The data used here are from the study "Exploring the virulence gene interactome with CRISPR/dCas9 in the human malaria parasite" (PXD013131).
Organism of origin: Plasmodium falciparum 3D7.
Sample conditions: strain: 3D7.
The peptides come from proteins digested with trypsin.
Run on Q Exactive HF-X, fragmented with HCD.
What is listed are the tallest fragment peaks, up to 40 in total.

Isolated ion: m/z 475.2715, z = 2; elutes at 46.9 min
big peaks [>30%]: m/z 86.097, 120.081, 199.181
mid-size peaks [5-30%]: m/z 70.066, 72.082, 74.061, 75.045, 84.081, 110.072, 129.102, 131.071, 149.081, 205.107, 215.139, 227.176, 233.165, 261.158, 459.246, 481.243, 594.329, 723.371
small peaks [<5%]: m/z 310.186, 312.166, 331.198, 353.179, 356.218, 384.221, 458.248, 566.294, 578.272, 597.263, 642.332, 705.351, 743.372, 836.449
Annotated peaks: 261.158 y2 +NK, 481.243 y4 +GY, 594.329 y5 +L, 723.371 y6 +E, 836.449 y7 +L, 227.176 b2 +LL, 356.218 b3 +E, 129.102 y1-H2O, 353.179 y6-H2O++, 199.181 a2, 84.081 imm(K-NH3), 86.097 imm(L/I)
ID: LLELGYNK
Certainty: 99%
Chemical formula: C44H72N10O13 | Cleavages seen: 5 of 7 | Protein's organism: Plasmodium falciparum | Neutral mass: 948.528 Da | Residues whose order the peaks leave open: G5-Y6, N7-K8